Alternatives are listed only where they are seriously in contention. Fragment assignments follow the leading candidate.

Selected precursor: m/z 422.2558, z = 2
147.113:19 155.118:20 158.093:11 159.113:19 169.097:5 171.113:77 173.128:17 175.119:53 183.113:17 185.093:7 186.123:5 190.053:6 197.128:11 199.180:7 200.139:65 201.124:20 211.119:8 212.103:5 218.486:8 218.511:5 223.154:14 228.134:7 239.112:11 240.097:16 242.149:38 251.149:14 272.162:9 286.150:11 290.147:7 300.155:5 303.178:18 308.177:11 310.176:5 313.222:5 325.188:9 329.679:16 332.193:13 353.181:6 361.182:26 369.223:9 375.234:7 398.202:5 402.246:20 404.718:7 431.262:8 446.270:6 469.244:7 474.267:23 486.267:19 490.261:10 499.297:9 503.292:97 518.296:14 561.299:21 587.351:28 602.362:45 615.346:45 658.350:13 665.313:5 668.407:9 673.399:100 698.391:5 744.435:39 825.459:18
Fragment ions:
y1	175.119
y3	303.178
y4	402.246
y5	503.292
y6	602.362
y7	673.399
y8	744.435
b2	171.113
b3	242.149
y1-NH3	158.093
y3-NH3	286.150
y5-NH3	486.267
VT-CO internal	173.128
VT-H2O internal	183.113
VT internal	201.124
VAG internal	228.134
AVT internal	272.162
Likeliest peptide: VAAVTVAGR [99%]
Elemental formula: C36H66N12O11 | Calculated monoisotopic mass: 842.4974 Da | Matched intensity: 50% | Backbone bonds with an ion: 7 of 8 | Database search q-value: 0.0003 | Protein match: Probable ATP-dependent RNA helicase DHX35 (DHX35, Q9H5Z1) | Location: 111-119 | Taxon: Homo sapiens | Order taken from the database: A7-G8

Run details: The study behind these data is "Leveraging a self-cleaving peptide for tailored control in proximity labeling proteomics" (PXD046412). The sample under study is from Homo sapiens. Experimental condition: material: cells; extract: streptavidin pull-down of biotinylated proteins. Digestion of the proteins employed trypsin. Instrument used: Q Exactive HF. These are deconvoluted peaks, so an ion of higher charge, the precursor included, can appear at its 1+ m/z.